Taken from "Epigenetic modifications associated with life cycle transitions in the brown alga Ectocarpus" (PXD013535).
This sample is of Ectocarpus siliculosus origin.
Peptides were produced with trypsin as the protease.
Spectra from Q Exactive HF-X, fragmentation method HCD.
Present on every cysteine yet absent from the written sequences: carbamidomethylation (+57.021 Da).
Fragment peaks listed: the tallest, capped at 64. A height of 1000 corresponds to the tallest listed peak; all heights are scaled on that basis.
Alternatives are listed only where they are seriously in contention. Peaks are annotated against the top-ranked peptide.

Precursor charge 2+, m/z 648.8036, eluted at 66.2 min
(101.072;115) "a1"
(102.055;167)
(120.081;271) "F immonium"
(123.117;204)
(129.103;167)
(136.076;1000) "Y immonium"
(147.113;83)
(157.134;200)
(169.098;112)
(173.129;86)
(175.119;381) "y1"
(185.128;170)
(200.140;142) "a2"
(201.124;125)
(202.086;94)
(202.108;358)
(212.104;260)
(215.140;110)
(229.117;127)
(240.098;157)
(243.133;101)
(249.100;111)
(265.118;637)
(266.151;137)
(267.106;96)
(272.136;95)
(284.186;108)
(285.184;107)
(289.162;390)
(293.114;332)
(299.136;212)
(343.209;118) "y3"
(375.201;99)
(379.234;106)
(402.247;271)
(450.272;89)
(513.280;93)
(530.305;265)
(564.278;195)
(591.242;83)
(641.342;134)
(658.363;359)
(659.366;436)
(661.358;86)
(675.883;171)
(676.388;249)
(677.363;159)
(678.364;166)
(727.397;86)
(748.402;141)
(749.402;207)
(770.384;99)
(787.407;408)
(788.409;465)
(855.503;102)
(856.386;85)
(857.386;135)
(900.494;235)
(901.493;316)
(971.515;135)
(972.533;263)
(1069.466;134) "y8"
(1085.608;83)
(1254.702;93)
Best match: QVYFDWDAPR 0.90
Modifications: none
Intensity explained: 17%
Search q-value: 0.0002
Species: Ectocarpus siliculosus
Neutral mass: 1295.593 Da
Order not shown by the fragments: Q1-V2, Y3-D7, A8-P9
Another precursor seems to contribute: YEPNSPPALALEQQINR [z=3] - y2 289.162, b2 293.114, y3 402.247, y4 530.305, b5 591.242, y5 658.363, y6 787.407, b8 856.386, y7 900.494